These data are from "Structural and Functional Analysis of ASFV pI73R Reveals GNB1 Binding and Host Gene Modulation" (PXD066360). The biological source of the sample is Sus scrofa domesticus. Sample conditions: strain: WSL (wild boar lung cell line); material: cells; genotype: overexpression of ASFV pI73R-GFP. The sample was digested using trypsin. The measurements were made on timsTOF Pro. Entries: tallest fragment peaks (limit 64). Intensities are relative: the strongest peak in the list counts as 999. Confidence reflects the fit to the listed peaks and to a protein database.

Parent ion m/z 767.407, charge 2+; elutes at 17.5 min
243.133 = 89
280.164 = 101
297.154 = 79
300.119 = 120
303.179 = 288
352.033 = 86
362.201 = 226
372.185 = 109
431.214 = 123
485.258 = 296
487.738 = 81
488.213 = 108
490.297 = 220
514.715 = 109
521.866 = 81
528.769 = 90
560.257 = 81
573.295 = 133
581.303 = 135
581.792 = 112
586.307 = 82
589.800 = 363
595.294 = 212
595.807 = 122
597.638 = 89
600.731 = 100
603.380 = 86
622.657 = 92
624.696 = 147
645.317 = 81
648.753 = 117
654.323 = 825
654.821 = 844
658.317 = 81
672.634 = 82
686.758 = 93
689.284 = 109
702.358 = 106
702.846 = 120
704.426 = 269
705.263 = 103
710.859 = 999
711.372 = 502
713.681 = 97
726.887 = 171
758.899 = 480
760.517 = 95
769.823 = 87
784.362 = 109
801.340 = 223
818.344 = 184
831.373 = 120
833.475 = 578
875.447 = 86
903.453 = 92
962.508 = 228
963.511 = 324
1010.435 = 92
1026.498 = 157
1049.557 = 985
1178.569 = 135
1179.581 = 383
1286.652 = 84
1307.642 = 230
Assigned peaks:
243.133: internal-IE
362.201: y3
485.258: b4
490.297: y4
589.800: y10 2+
603.380: y5
645.317: y11-H2O 2+
654.323: y11 2+
654.821: y11 2+ isotope
702.358: y12-NH3 2+
704.426: y6
710.859: y12 2+
758.899: prec-NH3 2+
833.475: y7
962.508: y8
1026.498: b9-H2O
1049.557: y9
1178.569: y10
1286.652: b11
1307.642: y11
Proposed peptide: IIEESEETLKNTK
Posterior probability: 0.99
Alternative assignments: none
PTMs: none
Chemical formula: C65H112N16O26
Matched intensity: 55%
Backbone bonds with an ion: 11 of 12
Residues whose order the peaks leave open: T12-K13